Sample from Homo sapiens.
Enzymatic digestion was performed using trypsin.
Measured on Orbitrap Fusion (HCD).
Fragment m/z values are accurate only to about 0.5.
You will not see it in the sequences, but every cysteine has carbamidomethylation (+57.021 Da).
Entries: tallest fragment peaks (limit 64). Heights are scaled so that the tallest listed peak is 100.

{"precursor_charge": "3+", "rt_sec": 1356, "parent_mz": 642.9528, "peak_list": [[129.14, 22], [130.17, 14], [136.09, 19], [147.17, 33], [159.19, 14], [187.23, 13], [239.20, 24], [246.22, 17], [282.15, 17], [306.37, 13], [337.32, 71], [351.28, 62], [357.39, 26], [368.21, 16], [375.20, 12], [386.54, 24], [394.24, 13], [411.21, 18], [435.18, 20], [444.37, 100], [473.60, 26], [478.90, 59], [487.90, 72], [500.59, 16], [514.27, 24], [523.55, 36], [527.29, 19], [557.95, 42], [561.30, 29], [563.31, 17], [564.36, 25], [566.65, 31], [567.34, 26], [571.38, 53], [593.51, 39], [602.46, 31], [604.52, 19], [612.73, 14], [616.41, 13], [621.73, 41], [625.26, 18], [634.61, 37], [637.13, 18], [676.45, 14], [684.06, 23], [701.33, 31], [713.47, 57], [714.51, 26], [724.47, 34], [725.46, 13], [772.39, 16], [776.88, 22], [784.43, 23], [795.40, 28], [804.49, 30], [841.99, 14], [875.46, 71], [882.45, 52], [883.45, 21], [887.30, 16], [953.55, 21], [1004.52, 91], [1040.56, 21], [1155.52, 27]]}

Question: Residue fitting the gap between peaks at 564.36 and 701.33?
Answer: The difference is 136.97, which corresponds to histidine (H), residue mass 137.06.

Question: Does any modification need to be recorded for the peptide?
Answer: No reportable modification.

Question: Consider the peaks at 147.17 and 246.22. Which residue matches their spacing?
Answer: Subtraction gives 99.05, which matches the residue mass of valine (V) (99.07).

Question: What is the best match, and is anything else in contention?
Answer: YREDHADSASAYADEVK [99%]

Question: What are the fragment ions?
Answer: 444.37 (b7(2+)), 487.90 (b8(2+)), 351.28 (b5(2+)), 478.90 (b8-H2O(2+)), 882.45 (y8 or y16(2+)), 557.95 (b10-H2O(2+)), 593.51 (b11-H2O(2+)), 523.55 (b9(2+)), 724.47 (y6), 147.17 (y1), 566.65 (b10(2+)), 701.33 (b5), 602.46 (b11(2+)), 804.49 (y15(2+)), 561.30 (y5), 795.40 (y7), 1155.52 (y11), 564.36 (b4), 514.27 (b9-H2O(2+)), 684.06 (b12(2+)), 129.14 (y1-H2O), 776.88 (b14(2+)), 1040.56 (y10), 953.55 (y9), 136.09 (immonium Y), 637.13 (precursor-H2O(3+)), 246.22 (y2), 887.30 (b7), 772.39 (b6), 725.46 (y6+i), 375.20 (y3)

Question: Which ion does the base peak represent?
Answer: The peak at m/z 444.37 belongs to b7(2+), i.e. the first 7 residues (YREDHAD), charge 2+.

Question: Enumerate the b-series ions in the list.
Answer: b4, b5, b6, b7, b8, b9, b10, b11, b12 and b14.

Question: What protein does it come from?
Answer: Ethanolamine-phosphate phospho-lyase (ETNPPL, Q8TBG4), residues 178 to 194.

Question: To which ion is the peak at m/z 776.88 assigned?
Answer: The ion b14(2+) gives the peak at m/z 776.88; it corresponds to the first 14 residues (YREDHADSASAYAD), charge 2+.